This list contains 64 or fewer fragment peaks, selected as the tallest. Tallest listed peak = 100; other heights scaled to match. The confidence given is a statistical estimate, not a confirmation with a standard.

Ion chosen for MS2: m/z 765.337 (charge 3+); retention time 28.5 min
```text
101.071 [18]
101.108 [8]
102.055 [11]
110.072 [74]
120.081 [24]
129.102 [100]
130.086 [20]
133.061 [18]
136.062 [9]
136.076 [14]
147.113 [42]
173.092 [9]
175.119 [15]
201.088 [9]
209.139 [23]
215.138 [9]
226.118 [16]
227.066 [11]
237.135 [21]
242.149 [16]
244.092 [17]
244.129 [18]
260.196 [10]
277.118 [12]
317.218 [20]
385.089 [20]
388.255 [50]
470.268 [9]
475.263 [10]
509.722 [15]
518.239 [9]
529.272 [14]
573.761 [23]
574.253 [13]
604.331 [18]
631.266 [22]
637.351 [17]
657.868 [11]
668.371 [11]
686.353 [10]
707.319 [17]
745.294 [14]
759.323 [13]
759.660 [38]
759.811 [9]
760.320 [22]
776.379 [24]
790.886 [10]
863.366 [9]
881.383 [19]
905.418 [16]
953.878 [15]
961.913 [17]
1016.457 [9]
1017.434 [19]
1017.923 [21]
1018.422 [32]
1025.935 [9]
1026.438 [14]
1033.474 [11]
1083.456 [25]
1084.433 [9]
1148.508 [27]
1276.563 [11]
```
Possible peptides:
* KDQGGYTMHQDQEGDTDAGLK: 99%
Formula: C93H144N28O38S; Theoretical neutral mass: 2292.9917 Da; Matched intensity: 65%; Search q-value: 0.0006; Source protein: Microtubule-associated protein tau (MAPT, P10636); Precursor neutral mass: 2292.989 Da; Order not shown by the fragments: G4-M8, G14-D15, T16-D17
Peak assignments: imm(Q) (101.071); a1 (101.108); imm(E) (102.055); imm(H) (110.072); y1-H2O (129.102); y1-NH3 (130.086); imm(Y) (136.076); y1 (147.113); b2-H2O (226.118); int AGL (242.149); int DQ (244.092); b2 (244.129); y2 (260.196); y3 (317.218); y4 (388.255); b9++ (509.722); y6 (604.331); b11++ (631.266); y13++ (707.319); parent-NH3+++ (759.660); b13++ (759.811); y8 (776.379); b8-H2O (863.366); b8 (881.383); y9 (905.418); b17++ (953.878); y18++ (961.913); y10-NH3 (1016.457); y19-NH3++ (1017.434); y19++ (1025.935); y19++ isotope (1026.438); y10 (1033.474); y20++ (1083.456); y11 (1148.508); y12 (1276.563)

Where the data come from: Species: Homo sapiens. Recombinant human tau 0N4R was phosphorylated in vitro by PKA followed by either GSK-3beta or SAPK4 to produce hyperphosphorylated tau. Phosphorylation sites were mapped by LC-MS/MS in three independent experiments for each kinase combination. Conditions of this sample: material: recombinant tau 0N4R protein; genotype: wild type tau; treatment: PKA then GSK-3beta phosphorylation. Enzyme: trypsin. These spectra were measured on Q Exactive.